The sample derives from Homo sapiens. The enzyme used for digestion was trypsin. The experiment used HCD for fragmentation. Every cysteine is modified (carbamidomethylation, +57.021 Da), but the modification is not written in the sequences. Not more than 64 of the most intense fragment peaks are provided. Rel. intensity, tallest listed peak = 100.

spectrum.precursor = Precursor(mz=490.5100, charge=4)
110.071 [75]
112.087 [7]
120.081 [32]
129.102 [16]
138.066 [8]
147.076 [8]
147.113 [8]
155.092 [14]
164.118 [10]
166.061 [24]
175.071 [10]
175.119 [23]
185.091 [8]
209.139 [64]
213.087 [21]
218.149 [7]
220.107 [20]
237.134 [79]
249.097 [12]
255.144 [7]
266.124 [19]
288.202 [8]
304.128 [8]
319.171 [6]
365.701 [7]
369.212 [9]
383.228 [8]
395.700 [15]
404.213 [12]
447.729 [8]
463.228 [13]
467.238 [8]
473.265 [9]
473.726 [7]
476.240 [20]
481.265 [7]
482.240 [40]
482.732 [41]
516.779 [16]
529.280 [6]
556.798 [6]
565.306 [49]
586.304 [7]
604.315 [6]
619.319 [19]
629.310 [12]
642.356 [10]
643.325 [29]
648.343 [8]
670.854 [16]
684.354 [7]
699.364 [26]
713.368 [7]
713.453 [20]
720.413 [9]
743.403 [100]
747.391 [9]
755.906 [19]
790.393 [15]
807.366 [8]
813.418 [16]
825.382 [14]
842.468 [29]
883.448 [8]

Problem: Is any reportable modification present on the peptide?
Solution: Nope.

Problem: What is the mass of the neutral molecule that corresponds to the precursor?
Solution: Computed: 1958.011 Da. Method: (m/z − 1.00728) × 4.

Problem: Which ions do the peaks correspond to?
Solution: 175.119 = y1; 365.701 = y6++; 473.265 = y8++; 516.779 = y9++; 565.306 = y10++; 670.854 = y12++; 699.364 = y13++; 755.906 = y14++; 813.418 = y15++; 237.134 = b2; 619.319 = b6; 713.368 = y6-NH3; 556.798 = y10-NH3++; 747.391 = y14-NH3++; 209.139 = a2; 463.228 = int HPDL; 110.071 = imm. H; 112.087 = imm. R-NH3

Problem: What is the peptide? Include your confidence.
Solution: {"VHPDLGPNPSSKPTSNRR": "very strong"}